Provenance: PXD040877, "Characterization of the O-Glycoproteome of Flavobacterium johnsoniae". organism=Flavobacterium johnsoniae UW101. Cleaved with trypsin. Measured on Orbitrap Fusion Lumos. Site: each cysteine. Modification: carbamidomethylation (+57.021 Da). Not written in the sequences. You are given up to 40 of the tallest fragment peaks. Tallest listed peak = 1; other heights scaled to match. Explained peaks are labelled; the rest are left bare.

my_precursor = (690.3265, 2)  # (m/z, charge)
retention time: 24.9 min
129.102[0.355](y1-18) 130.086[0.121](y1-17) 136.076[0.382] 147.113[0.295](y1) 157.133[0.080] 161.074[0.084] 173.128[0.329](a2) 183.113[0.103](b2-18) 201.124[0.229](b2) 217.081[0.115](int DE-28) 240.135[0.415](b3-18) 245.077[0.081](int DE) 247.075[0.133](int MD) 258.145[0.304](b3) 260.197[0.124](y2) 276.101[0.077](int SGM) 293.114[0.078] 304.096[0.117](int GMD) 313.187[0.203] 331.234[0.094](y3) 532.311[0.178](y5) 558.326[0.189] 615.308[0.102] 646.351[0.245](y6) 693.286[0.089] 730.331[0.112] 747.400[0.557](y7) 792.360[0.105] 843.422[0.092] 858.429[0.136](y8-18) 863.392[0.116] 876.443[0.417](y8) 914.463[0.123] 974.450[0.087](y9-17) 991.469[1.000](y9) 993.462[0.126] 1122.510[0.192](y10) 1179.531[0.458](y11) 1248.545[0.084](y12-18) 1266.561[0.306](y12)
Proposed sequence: LSGMDETNSNALK, 99%
Modified residues: none | Formula: C55H94N16O23S | Neutral mass: 1378.638 Da